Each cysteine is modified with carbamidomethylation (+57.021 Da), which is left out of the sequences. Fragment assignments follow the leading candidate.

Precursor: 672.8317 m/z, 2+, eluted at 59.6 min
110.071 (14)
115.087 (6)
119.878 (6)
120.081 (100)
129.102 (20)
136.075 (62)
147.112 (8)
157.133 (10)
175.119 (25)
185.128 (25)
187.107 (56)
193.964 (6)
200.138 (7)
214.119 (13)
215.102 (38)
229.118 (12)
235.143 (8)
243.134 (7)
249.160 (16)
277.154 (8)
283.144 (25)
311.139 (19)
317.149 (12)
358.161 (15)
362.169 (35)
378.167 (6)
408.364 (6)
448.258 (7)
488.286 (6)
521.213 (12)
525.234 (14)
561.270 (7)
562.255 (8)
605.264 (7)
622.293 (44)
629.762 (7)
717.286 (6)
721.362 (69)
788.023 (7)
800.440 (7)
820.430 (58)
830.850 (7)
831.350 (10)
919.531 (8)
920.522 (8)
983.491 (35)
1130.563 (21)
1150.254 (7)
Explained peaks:
  175.119 y1
  622.293 y5
  721.362 y6
  820.430 y7
  983.491 y8
  1130.563 y9
  215.102 b2
  362.169 b3
  525.234 b4
  605.264 y5-NH3
  187.107 a2
  283.144 internal FY-CO
  311.139 internal FY
  120.081 immonium F
  136.075 immonium Y
Best match: DVFYVVFNGER
Assignment confidence: high
PTMs: none
Intensity explained: 66%
Backbone bonds with an ion: 6 of 10
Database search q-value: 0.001
Observed mass: 1343.649 Da

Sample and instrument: Conditions of this sample: organism: Brassica napus; material: rapeseed protein isolate; extract: alkaline extraction, acid precipitation, soluble at pH 7.2, ultrafiltration 3 kDa. The enzyme used for digestion was trypsin. Tandem mass spectra were obtained on Orbitrap Exploris 480 by means of HCD fragmentation.